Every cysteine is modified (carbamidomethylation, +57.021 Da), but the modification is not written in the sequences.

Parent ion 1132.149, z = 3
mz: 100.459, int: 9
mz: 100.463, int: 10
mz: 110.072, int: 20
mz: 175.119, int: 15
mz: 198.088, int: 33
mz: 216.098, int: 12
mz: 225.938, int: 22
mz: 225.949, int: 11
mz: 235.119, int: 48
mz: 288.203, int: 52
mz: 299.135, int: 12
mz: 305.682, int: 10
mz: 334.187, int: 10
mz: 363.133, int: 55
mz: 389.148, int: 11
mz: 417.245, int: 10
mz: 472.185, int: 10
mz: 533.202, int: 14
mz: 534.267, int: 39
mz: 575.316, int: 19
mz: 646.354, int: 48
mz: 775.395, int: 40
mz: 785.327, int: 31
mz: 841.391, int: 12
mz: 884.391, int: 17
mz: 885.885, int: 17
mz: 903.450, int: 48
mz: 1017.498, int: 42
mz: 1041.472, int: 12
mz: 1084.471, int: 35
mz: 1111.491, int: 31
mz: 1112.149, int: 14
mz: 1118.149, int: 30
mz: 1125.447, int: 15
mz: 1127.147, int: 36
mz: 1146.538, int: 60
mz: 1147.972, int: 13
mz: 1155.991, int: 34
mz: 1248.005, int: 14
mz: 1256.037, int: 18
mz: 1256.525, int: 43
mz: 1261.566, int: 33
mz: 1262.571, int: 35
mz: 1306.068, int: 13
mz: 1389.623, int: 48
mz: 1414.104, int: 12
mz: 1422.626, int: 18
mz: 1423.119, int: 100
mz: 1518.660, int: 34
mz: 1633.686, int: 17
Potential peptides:
1. [Carbamyl]-TAM[Oxidation]STPHVAEPAENEHDEQDENGAEASAELR, probability 85%
Modifications: carbamylation on the N-terminus and oxidation on M3
Calculated monoisotopic mass: 3393.4287 Da
Matched intensity: 69%
Bonds covered: 20 of 30
Source protein: Moesin (Msn, P26041)
Residues: 465-495
Organism: Mus musculus
Observed mass: 3393.425 Da
Matched peaks:
y11: 1146.538
b3: 363.133
y2: 288.203
y6: 646.354
internal-PH: 235.119
y9: 903.450
y13: 1389.623
y10: 1017.498
y7: 775.395
internal-PHVAE: 534.267
b10: 1084.471
y12 13C: 1262.571
y14: 1518.660
y21^2: 1155.991
y12: 1261.566
b2-18: 198.088
b7: 785.327
immonium H: 110.072
y5: 575.316
y26^2: 1422.626
y23^2: 1256.037
b8: 884.391
y15: 1633.686
y16^2: 885.885
y1: 175.119
b5-18: 533.202
b2: 216.098
y26-17^2: 1414.104
b3-64: 299.135
internal-PHV: 334.187
y3: 417.245

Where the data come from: The sample was obtained from Mus musculus. Recorded for this sample: strain: NIH3T3; material: cell lysate; extract: biotinylated 20(S)-hydroxycholesterol probe pulldown. Cleavage enzyme: trypsin. The spectra were recorded with HCD fragmentation.